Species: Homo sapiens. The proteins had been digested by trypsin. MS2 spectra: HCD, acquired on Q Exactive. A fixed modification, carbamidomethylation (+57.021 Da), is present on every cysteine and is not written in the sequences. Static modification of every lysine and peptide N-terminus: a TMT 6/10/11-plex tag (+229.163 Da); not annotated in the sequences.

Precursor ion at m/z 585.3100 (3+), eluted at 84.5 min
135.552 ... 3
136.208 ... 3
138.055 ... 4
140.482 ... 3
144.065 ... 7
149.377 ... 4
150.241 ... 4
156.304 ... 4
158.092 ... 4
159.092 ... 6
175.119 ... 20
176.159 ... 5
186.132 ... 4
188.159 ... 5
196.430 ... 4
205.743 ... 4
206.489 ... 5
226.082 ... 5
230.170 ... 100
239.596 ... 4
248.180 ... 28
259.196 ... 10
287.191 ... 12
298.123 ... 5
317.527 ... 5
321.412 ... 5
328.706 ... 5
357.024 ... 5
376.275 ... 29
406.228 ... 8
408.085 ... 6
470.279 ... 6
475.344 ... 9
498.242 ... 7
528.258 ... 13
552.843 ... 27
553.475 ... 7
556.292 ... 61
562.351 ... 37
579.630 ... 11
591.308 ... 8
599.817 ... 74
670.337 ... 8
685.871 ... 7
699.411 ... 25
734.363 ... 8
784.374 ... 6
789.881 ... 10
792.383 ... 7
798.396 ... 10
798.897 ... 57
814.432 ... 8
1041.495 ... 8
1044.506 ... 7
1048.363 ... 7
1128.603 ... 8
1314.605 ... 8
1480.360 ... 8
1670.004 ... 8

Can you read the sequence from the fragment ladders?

Precursor neutral mass is 1752.908 Da (m/z 585.3100, charge state 3+).

For the y series, read from the C-terminus and start from water plus a proton (19.018):
y1 376.275: +357.257 = K(+229.16)
y2 562.351: +186.076 = W
y3 699.411: +137.060 = H
y4 814.432: +115.021 = D
Last y ion to MH+: 939.48 = a gap of unknown composition

Reading from the N-terminal end, the b series starts at a proton (1.007):
b1 287.191: +286.184 = G with the terminal +229.16
b? 556.292: +269.101 = a gap of unknown composition
b? 670.337: +114.045 = maybe N, or G + G
b? 784.374: +114.037 = N

Given the precursor mass, the b ion at 784.374 and the y ion at 814.432 break bonds that are 156.12 apart: R

These singly charged ions give only part of the sequence: G[269.101][114.045]NRDHWK.

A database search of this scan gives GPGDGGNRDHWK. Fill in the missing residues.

269.101 Da is PGD, whose residues add up to 269.101.
114.045 Da is GG, whose residues add up to 114.043.
Whole peptide: calculated 1752.906 Da, measured 1752.908.

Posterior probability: 99%
Peak assignments:
mz,ion
159.092,immonium W
230.170,tag ion
259.196,a1
287.191,b1
376.275,y1
528.258,b9++
556.292,b4
562.351,y2
579.630,prec-NH3+++
591.308,y8-NH3++
599.817,y8++
670.337,b6
699.411,y3
734.363,y11++
784.374,b7
814.432,y4